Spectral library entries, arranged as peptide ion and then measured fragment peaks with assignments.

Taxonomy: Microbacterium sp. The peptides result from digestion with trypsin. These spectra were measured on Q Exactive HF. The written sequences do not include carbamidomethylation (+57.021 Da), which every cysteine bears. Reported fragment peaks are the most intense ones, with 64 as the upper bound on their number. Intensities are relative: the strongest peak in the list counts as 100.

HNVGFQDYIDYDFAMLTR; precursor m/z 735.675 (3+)
171.113 : 17, 173.128 : 13, 175.119 : 94 [y1], 203.085 : 20 [internal AM], 229.119 : 14 [internal ID], 244.093 : 28 [internal QD], 251.102 : 60 [internal DY-CO], 252.108 : 74 [b2]
276.164 : 20 [y2], 279.098 : 48 [internal DY], 351.177 : 18 [b3], 389.253 : 26 [y3], 394.125 : 16 [internal DYD], 408.201 : 20 [b4], 520.294 : 17 [y4], 555.269 : 46 [b5]
591.327 : 46 [y5], 623.312 : 48, 738.404 : 60 [y6], 740.392 : 16, 798.350 : 90 [b7], 799.360 : 92 [b7 iso1], 853.430 : 26 [y7], 854.430 : 46
934.426 : 15, 961.412 : 51 [b8], 962.422 : 67, 978.649 : 16, 1016.488 : 16 [y8], 1017.489 : 43, 1131.520 : 68 [y9], 1132.523 : 100
1190.523 : 26
Reliability: confident